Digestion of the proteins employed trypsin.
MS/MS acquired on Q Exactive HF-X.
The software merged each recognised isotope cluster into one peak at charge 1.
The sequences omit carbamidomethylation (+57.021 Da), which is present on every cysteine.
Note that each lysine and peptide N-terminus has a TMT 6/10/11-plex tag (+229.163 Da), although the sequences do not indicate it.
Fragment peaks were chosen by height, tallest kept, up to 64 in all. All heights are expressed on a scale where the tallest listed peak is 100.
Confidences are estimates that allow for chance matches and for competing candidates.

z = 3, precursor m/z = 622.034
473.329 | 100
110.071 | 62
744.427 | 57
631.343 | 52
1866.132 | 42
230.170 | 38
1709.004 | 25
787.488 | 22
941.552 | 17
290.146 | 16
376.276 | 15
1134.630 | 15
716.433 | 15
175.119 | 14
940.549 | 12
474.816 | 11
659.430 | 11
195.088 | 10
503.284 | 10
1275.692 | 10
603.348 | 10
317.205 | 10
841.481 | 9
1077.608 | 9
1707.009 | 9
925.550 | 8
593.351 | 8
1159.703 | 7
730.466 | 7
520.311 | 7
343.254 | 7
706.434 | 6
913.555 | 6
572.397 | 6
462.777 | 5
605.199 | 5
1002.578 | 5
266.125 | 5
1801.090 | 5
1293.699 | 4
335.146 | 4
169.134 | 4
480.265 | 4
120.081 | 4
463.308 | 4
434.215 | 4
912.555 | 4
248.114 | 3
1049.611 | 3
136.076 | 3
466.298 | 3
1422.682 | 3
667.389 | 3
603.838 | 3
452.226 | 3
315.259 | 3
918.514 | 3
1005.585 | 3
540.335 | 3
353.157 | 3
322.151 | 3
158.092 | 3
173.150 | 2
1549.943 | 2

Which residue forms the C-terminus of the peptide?
K = lysine.

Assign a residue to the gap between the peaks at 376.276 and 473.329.
Gap 97.053: proline (P), residue mass 97.053.

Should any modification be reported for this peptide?
No, nothing to report.

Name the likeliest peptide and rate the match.
LCQIPVHGASVPK, 99%

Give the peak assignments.
376.276 [y1], 473.329 [y2], 572.397 [y3], 659.430 [y4], 730.466 [y5], 787.488 [y6], 462.777 [y7++], 343.254 [b1], 503.284 [b2], 631.343 [b3], 744.427 [b4], 841.481 [b5], 940.549 [b6], 1077.608 [b7], 1134.630 [b8], 315.259 [a1], 716.433 [a4], 912.555 [a6], 1049.611 [a7], 195.088 [int HG], 266.125 [int HGA], 353.157 [int HGAS], 110.071 [H immonium], 230.170 [cleaved tag]

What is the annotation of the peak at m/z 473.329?
What appears at m/z 473.329 is y2, namely the last 2 residues (PK), charge 1+.